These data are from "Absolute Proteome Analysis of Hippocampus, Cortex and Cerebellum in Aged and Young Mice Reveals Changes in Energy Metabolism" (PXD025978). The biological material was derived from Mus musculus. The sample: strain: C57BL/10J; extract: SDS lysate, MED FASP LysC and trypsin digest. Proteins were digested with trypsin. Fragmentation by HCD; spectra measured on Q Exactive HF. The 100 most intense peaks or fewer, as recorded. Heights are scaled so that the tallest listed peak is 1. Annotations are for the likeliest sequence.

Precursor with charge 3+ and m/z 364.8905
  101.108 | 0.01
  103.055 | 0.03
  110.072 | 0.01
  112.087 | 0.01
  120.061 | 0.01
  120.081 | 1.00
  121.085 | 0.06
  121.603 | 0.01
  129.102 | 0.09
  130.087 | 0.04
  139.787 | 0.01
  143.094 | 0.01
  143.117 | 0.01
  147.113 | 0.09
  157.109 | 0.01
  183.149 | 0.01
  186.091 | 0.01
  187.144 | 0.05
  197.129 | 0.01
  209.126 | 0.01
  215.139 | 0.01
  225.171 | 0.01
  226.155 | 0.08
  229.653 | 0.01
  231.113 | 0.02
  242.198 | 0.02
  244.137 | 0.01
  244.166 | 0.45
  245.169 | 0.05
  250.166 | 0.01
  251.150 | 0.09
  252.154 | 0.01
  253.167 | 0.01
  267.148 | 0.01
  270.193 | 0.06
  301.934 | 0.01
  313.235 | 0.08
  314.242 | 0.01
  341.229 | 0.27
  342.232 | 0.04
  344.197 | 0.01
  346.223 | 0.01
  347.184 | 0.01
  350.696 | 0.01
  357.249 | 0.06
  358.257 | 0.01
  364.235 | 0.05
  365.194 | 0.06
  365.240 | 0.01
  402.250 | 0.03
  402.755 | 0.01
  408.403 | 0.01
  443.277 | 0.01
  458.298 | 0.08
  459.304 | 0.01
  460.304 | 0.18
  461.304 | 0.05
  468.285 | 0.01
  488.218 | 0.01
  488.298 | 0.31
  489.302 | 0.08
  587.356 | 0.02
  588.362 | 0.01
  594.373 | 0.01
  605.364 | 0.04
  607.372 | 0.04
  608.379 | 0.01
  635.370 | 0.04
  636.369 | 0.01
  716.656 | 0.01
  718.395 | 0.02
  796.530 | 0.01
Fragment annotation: 147.11 is y1 +K | 244.17 is y2 +P | 357.25 is y3 +L | 458.30 is y4 +T | 229.65 is y4++ | 605.36 is y5 +F | 270.19 is b2 +RI | 341.23 is b3 +A | 488.30 is b4 +F | 635.37 is b5 +F | 129.10 is y1-H2O | 130.09 is y1-NH3 | 226.16 is y2-H2O | 587.36 is y5-H2O | 253.17 is b2-NH3 | 242.20 is a2 | 313.24 is a3 | 460.30 is a4 | 607.37 is a5 | 187.14 is int(TL-CO) | 197.13 is int(TL-H2O) | 215.14 is int(TL) | 101.11 is K immonium | 112.09 is R-NH3 immonium | 120.08 is F immonium | 121.09 is F immonium isotope | 245.17 is y2 isotope | 342.23 is b3 isotope | 459.30 is y4 isotope | 461.30 is a4 isotope | 489.30 is b4 isotope | 588.36 is y5-H2O isotope | 608.38 is a5 isotope | 636.37 is b5 isotope
Peptide call: RIAFFTLPK, confident, 99%
Formula: C54H85N13O11; Calculated monoisotopic mass: 1091.6492 Da; Precursor error: +0.5 ppm; Matched intensity: 86%; Protein: Regulator of nonsense transcripts 1 (Upf1, Q9EPU0); Location: 336-344; Species: Mus musculus; Measured neutral mass: 1091.650 Da; Residues the ladder does not order: R1-I2